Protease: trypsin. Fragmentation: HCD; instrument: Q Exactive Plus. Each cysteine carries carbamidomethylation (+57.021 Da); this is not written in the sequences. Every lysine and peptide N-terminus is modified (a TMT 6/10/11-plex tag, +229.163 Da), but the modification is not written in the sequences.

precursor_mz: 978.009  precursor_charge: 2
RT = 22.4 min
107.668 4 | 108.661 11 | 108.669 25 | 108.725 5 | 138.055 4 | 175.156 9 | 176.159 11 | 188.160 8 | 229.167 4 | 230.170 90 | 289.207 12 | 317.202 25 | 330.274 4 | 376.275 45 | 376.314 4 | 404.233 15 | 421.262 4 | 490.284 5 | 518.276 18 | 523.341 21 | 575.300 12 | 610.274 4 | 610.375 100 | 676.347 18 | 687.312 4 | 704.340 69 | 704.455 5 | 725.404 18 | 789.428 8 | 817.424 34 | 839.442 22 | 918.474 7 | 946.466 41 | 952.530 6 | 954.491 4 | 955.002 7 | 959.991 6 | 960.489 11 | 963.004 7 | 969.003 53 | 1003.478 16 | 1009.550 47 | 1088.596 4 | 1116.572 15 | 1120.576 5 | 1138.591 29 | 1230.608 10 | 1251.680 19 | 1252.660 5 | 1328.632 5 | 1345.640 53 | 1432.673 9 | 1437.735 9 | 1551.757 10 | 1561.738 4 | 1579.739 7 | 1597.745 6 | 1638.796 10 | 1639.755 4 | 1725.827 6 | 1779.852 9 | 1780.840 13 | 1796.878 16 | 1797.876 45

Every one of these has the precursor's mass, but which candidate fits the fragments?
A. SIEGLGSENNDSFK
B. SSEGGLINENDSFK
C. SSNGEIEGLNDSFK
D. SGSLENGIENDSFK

C. Per candidate, the matched b and y ions number 12 for A, 14 for B, 24 for C and 15 for D.

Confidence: firm
Interpreted peaks: 230.17 intact tag, 289.21 a1+, 317.20 b1+, 376.28 y1+, 404.23 b2+, 490.28 a3+, 518.28 b3+, 523.34 y2+, 575.30 b4+, 610.38 y3+, 676.35 a5+, 687.31 b5-NH3+, 704.34 b5+, 725.40 y4+, 789.43 a6+, 817.42 b6+, 839.44 y5+, 918.47 a7+, 946.47 b7+, 952.53 y6+, 969.00 prec-H2O++, 1003.48 b8+, 1009.55 y7+, 1116.57 b9+, 1120.58 y8-H2O+, 1138.59 y8+, 1230.61 b10+, 1251.68 y9+, 1345.64 b11+, 1432.67 b12+, 1437.74 y11+, 1561.74 b13-H2O+, 1579.74 b13+, 1638.80 y13+